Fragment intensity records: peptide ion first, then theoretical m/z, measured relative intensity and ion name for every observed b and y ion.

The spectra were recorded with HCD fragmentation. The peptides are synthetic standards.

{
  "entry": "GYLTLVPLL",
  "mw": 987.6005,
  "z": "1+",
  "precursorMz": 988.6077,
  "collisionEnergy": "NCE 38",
  "ions": [[221.0921,1000,"b2"],[245.1860,424,"y2"],[334.1761,755,"b3"],[342.2387,420,"y3"],[435.2238,587,"b4"],[857.5131,66,"b8"]]
}

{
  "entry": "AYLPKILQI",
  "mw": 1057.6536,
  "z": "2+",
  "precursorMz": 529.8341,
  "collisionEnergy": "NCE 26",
  "ions": [[132.1019,68,"y1"],[235.1077,746,"b2"],[260.1605,32,"y2"],[348.1918,146,"b3"],[356.2418,109,"y6²⁺"],[412.7838,134,"y7²⁺"],[464.2867,23,"b8²⁺"],[614.4236,24,"y5"],[686.4236,39,"b6"],[711.4763,1000,"y6"],[799.5076,80,"b7"],[824.5604,249,"y7"],[927.5662,74,"b8"]]
}

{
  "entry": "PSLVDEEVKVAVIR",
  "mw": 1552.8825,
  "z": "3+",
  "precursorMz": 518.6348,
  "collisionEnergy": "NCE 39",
  "ions": [[175.1190,1000,"y1"],[185.0921,480,"b2"],[288.2030,171,"y2"],[298.1761,222,"b3"],[387.2714,128,"y3"],[458.3085,583,"y4"],[512.2715,124,"b5"],[557.3770,890,"y5"],[579.3299,245,"y10²⁺"],[628.8641,154,"y11²⁺"],[685.4719,606,"y6"],[728.9221,180,"y13²⁺"],[784.5403,280,"y7"],[913.5829,197,"y8"],[1042.6255,158,"y9"],[1157.6525,292,"y10"],[1256.7208,113,"y11"]]
}

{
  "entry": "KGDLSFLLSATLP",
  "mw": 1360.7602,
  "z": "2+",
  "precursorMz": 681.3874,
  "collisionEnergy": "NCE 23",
  "ions": [[116.0706,1000,"y1"],[229.1547,487,"y2"],[481.2713,128,"b9²⁺"],[567.3137,374,"b11²⁺"],[623.8557,101,"b12²⁺"],[761.4192,137,"b7"],[874.5033,379,"b8"],[961.5353,66,"b9"],[1133.6201,643,"b11"],[1246.7042,841,"b12"]]
}

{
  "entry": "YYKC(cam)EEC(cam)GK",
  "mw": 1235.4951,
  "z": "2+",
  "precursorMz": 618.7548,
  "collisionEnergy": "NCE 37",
  "ions": [[147.1128,118,"y1"],[204.1343,251,"y2"],[364.1649,395,"y3"],[455.6915,268,"y7²⁺"],[493.2075,231,"y4"],[622.2501,225,"y5"],[782.2808,1000,"y6"],[873.3447,107,"b6"],[910.3757,559,"y7"],[1073.4391,132,"y8"]]
}

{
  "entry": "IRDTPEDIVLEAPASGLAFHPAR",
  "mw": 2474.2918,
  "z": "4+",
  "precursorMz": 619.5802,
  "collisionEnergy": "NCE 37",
  "ions": [[172.1080,5,"y3²⁺"],[175.1190,113,"y1"],[240.6375,15,"y4²⁺"],[243.6372,5,"b4²⁺"],[246.1561,25,"y2"],[270.1924,17,"b2"],[292.1635,16,"b5²⁺"],[314.1717,73,"y5²⁺"],[343.2088,488,"y3"],[349.6903,28,"y6²⁺"],[356.6848,34,"b6²⁺"],[375.2051,97,"y11³⁺"],[385.2194,28,"b3"],[398.8841,8,"y12³⁺"],[406.2323,14,"y7²⁺"],[414.1983,252,"b7²⁺"],[434.7430,42,"y8²⁺"],[470.7404,134,"b8²⁺"],[478.2591,127,"y9²⁺"],[480.2677,256,"y4"],[486.2671,118,"b4"],[513.7776,91,"y10²⁺"],[520.2745,48,"b9²⁺"],[562.3040,537,"y11²⁺"],[576.8166,6,"b10²⁺"],[597.8226,127,"y12²⁺"],[627.3362,241,"y5"],[662.3439,22,"y13²⁺"],[698.3733,322,"y6"],[712.3624,78,"b6"],[718.8859,21,"y14²⁺"],[768.4201,6,"y15²⁺"],[811.4573,66,"y7"],[827.3893,1000,"b7"],[868.4788,169,"y8"],[940.4734,413,"b8"],[955.5108,270,"y9"],[995.5233,7,"y19²⁺"],[1026.5480,161,"y10"],[1039.5419,248,"b9"],[1123.6007,132,"y11"],[1152.6259,23,"b10"],[1194.6378,34,"y12"],[1281.6685,14,"b11"],[1323.6804,10,"y13"],[1352.7056,6,"b12"]]
}

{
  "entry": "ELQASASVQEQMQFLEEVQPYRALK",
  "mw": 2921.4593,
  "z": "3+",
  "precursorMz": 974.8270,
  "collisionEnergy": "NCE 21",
  "ions": [[243.1339,58,"b2"],[371.1925,270,"b3"],[438.2585,42,"y7²⁺"],[442.2296,171,"b4"],[529.2617,131,"b5"],[600.2988,94,"b6"],[687.3308,51,"b7"],[747.4512,54,"y6"],[786.3992,48,"b8"],[810.9409,75,"y13²⁺"],[940.4904,107,"y15²⁺"],[1005.0117,177,"y16²⁺"],[1069.0410,688,"y17²⁺"],[1118.5752,337,"y18²⁺"],[1162.0912,1000,"y19²⁺"],[1197.6097,675,"y20²⁺"],[1241.1257,709,"y21²⁺"],[1276.6443,748,"y22²⁺"],[1340.6736,163,"y23²⁺"]]
}

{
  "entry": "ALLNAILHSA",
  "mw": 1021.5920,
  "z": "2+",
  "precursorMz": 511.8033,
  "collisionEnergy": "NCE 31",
  "ions": [[177.0870,54,"y2"],[185.1284,1000,"b2"],[298.2125,135,"b3"],[314.1459,729,"y3"],[363.2007,20,"y7²⁺"],[412.2554,203,"b4"],[419.7427,66,"y8²⁺"],[427.2299,487,"y4"],[483.2926,71,"b5"],[540.3140,307,"y5"],[611.3511,447,"y6"],[725.3940,941,"y7"],[838.4781,774,"y8"],[951.5622,42,"y9"]]
}

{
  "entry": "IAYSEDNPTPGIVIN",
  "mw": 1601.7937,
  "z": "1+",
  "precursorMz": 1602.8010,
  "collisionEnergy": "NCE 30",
  "ions": [[612.3715,1000,"y6"],[679.2933,92,"b6"],[793.3363,226,"b7"],[810.4720,338,"y8"],[991.4367,141,"b9"],[1258.5950,108,"b12"]]
}

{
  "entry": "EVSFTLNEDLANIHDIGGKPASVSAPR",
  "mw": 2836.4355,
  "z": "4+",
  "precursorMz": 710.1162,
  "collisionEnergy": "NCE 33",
  "ions": [[175.1190,55,"y1"],[229.1183,518,"b2"],[272.1717,91,"y2"],[316.1503,188,"b3"],[343.2088,63,"y3"],[344.1928,58,"y7²⁺"],[392.7192,562,"y8²⁺"],[430.2408,248,"y4"],[456.7667,40,"y9²⁺"],[463.2187,28,"b4"],[464.5845,62,"y14³⁺"],[485.2774,15,"y10²⁺"],[502.2792,22,"y15³⁺"],[513.7881,127,"y11²⁺"],[540.2935,61,"y16³⁺"],[563.9725,90,"y17³⁺"],[570.3302,212,"y12²⁺"],[601.6672,79,"y18³⁺"],[616.3413,278,"y6"],[627.8437,163,"y13²⁺"],[640.0095,109,"y19³⁺"],[677.3505,122,"b6"],[683.0237,111,"y20³⁺"],[687.3784,173,"y7"],[696.3731,453,"y14²⁺"],[721.0381,248,"y21³⁺"],[752.9152,143,"y15²⁺"],[758.7327,134,"y22³⁺"],[770.3851,37,"b22³⁺"],[784.4312,1000,"y8"],[792.4153,103,"y23³⁺"],[809.9366,278,"y16²⁺"],[845.4552,454,"y17²⁺"],[870.4488,18,"y25³⁺"],[901.9972,218,"y18²⁺"],[903.4716,25,"y26³⁺"],[912.5261,17,"y9"],[959.5107,336,"y19²⁺"],[969.5476,43,"y10"],[1024.0320,187,"y20²⁺"],[1026.5691,199,"y11"],[1081.0535,346,"y21²⁺"],[1137.5955,97,"y22²⁺"],[1139.6531,117,"y12"],[1188.1193,56,"y23²⁺"],[1254.6801,92,"y13"],[1391.7390,79,"y14"]]
}